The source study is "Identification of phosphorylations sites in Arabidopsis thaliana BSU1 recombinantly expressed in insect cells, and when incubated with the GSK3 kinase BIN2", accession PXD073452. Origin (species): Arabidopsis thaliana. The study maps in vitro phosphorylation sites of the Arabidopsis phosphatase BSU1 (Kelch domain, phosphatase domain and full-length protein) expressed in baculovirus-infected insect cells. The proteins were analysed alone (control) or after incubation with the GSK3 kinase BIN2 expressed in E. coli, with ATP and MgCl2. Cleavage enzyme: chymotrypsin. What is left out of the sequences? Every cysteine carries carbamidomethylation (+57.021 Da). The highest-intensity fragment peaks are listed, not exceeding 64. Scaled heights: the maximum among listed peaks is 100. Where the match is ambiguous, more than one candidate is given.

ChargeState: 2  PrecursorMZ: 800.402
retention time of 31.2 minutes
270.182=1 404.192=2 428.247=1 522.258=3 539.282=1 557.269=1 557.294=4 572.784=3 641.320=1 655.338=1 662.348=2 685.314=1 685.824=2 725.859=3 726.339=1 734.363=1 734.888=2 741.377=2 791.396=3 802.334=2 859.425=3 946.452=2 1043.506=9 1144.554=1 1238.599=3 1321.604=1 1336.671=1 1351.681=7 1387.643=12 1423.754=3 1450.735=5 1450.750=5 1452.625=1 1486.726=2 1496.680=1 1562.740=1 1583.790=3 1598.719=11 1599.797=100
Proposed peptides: {"LVGGETPSPRYGHVM": "99%"}
Modified residues: none
Monoisotopic mass: 1598.7875 Da
Intensity explained: 76%
Bond coverage: 9 of 14
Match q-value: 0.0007
Cleavage: one end was not made by the enzyme
Fragment matches:
859.425 y7
946.452 y8
1043.506 y9
522.258 y9(2+)
1144.554 y10
572.784 y10(2+)
1387.643 y13
1486.726 y14
270.182 b3
557.294 b6
741.377 b8
1351.681 b13
1450.750 b14
685.314 y13-H2O(2+)
539.282 b6-H2O
791.396 precursor-H2O(2+)
1599.797 precursor